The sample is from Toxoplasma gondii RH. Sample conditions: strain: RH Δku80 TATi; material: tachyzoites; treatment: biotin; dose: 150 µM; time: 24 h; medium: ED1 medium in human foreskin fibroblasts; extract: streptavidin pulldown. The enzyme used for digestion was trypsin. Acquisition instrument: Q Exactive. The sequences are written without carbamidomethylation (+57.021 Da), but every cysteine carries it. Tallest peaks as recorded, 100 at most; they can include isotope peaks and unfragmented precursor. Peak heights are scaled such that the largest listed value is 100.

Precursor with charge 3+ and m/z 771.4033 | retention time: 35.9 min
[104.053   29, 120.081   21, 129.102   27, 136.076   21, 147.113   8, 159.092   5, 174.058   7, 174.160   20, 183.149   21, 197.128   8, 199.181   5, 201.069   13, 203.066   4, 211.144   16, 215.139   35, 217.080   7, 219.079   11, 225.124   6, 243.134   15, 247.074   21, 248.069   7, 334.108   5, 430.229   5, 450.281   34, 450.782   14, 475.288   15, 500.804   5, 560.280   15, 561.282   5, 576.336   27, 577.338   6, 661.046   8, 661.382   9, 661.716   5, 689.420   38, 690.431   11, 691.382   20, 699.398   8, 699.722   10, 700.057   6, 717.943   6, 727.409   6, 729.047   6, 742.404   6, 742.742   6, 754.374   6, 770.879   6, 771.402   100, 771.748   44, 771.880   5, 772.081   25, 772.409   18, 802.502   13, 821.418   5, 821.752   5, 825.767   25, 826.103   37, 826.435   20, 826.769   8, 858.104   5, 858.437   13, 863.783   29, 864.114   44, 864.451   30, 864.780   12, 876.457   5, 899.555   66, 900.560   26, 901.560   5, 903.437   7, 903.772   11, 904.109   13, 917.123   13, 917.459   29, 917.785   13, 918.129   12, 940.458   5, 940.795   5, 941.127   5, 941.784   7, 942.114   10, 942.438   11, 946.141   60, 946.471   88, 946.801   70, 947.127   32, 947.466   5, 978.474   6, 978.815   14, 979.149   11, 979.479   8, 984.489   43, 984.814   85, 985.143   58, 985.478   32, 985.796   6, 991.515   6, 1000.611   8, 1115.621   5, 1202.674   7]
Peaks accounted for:
  771.402 parent³⁺
  899.555 y(9)
  689.420 y(7)
  215.139 a(2)
  450.281 y(9)²⁺
  129.102 y(1)-H2O
  576.336 y(6)
  900.560 y(9) M+1
  120.081 Imm-F
  136.076 Imm-Y
  243.134 b(2)
  475.288 y(5)
  450.782 y(9)²⁺ M+1
  802.502 y(8)
  858.437 b(7)-H2O
  1000.611 y(10)
  147.113 y(1)
  1202.674 y(12)
  577.338 y(6) M+1
  225.124 b(2)-H2O
  901.560 y(9) M+2
  1115.621 y(11)
  500.804 y(10)²⁺
  876.457 b(7)
Likeliest peptide: ELLDKYNFSSDTPIITGSALK
Certainty: high
Other candidates: none
PTMs: none | Formula: C104H166N24O35 | Theoretical neutral mass: 2311.1947 Da | Precursor error: -2.9 ppm | Intensity explained: 28% | Bonds covered: 11 of 20 | Observed mass: 2311.188 Da | Residues whose order the peaks leave open: E1-L2, L3-N7, F8-S9, G17-L20